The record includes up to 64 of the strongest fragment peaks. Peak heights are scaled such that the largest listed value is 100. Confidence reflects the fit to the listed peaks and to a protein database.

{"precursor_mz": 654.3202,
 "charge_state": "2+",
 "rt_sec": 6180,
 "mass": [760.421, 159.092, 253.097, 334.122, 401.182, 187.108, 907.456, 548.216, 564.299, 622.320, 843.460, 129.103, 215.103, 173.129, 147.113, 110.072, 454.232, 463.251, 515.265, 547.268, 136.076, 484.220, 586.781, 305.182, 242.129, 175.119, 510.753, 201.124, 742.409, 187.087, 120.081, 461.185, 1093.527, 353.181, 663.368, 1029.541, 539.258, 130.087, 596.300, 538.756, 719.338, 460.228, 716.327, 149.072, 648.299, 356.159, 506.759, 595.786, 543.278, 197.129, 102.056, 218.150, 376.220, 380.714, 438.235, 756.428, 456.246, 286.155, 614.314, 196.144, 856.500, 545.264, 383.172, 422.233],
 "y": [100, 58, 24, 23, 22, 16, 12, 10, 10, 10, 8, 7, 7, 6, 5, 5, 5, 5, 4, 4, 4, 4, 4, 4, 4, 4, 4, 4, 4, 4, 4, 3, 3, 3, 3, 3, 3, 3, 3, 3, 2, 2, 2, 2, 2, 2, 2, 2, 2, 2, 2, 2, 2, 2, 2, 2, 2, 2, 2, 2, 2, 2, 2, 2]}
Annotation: y1-18 129.103, y1-17 130.087, y1 147.113, immonium W 159.092, a2 187.108, PV internal 197.129, y2-17 201.124, b2 215.103, y2 218.150, VW internal 286.155, y3 305.182, WM(+15.99) internal 334.122, y4 376.220, y8^2 380.714, b3-18 383.172, b3 401.182, y9-64^2 422.233, y9^2 454.232, PVTSA internal 456.246, y5 463.251, b4-64 484.220, y10-17^2 538.756, y10-17^2+i 539.258, PVTSAS internal 543.278, y10^2 547.268, b4 548.216, y6 564.299, p-64^2 622.320, y7 663.368, y8-18 742.409, y8 760.421, y9-64 843.460, y9 907.456, y10-64 1029.541, y10 1093.527
Best match: DVWM(+15.99)PVTSASAK 0.99
Modifications: oxidation on M4 | Elemental formula: C57H90N14O19S | Calculated monoisotopic mass: 1306.6227 Da | Mass error: +2.4 ppm | Bonds covered: 10 of 11 | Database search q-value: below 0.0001 | Organism: Homo sapiens | Observed mass: 1306.626 Da | Residues whose order the peaks leave open: D1-V2

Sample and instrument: The sample derives from Homo sapiens. Sample details: run type: pooled QC; method: Q Exactive HF-X, label-free data-dependent acquisition, unfractionated. For digestion, trypsin was used. Peptide fragmentation: HCD.